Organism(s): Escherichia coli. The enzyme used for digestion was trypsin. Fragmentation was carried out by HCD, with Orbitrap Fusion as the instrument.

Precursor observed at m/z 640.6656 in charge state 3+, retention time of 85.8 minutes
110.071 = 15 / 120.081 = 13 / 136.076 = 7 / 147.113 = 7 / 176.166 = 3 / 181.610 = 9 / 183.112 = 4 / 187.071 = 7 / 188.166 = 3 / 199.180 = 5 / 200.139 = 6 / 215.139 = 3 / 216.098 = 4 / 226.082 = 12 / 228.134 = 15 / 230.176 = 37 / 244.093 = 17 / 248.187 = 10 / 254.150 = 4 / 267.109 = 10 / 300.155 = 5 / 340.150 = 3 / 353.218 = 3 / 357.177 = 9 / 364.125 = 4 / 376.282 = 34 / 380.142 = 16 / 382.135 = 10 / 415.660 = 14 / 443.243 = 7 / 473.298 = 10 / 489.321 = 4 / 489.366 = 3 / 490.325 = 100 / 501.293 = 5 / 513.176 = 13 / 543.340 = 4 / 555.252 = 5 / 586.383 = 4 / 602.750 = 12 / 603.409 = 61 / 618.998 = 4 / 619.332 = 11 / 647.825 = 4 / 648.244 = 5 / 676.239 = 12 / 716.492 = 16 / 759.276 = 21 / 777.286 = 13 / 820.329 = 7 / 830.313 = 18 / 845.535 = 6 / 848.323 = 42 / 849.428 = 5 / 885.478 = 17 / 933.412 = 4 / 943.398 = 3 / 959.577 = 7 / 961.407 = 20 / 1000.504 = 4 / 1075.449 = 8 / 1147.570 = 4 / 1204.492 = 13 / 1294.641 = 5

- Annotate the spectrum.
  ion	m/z
y3+	603.409
y4+	716.492
y5+	845.535
y6+	959.577
b2+	267.109
b3+	382.135
b4+	513.176
b5+	676.239
b6+	777.286
b7+	848.323
b8+	961.407
b9+	1075.449
b10+	1204.492
b10++	602.750
b3-H2O+	364.125
b6-H2O+	759.276
b6-H2O++	380.142
b7-H2O+	830.313
b7-H2O++	415.660
b8-H2O+	943.398
a5+	648.244
a7+	820.329
a8+	933.412
int(IN-CO)	200.139
int(NE-CO)	216.098
int(NE-H2O)	226.082
int(IN)	228.134
int(NE)	244.093
int(INE)	357.177
Imm-H	110.071
Imm-Y	136.076

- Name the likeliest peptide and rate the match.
  HEDMYTAINELINK(tmt)
Reliability: almost certain

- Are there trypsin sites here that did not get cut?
  None.